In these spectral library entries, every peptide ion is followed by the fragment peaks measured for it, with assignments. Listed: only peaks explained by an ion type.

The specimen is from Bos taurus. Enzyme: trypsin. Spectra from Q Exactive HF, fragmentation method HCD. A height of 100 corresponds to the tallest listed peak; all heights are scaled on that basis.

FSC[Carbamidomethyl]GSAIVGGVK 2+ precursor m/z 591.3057
120.081[91] imm F
129.103[12] y1-H2O
133.043[30] imm C(cam)
147.113[19] y1
207.113[61] a2
218.059[12] int(C[Carbamidomethyl]G)
235.108[21] b2
248.070[10] int(SC[Carbamidomethyl])
303.205[11] y3
305.091[11] int(SC[Carbamidomethyl]G)
360.224[45] y4
376.128[8] int(C[Carbamidomethyl]GSA)
377.128[16] b3-H2O
459.291[53] y5
465.245[9] y10-H2O^2
474.256[11] y10^2
572.377[26] y6
643.414[31] y7
730.443[34] y8
787.466[100] y9
947.492[45] y10
1034.531[31] y11
Est. probability: 0.99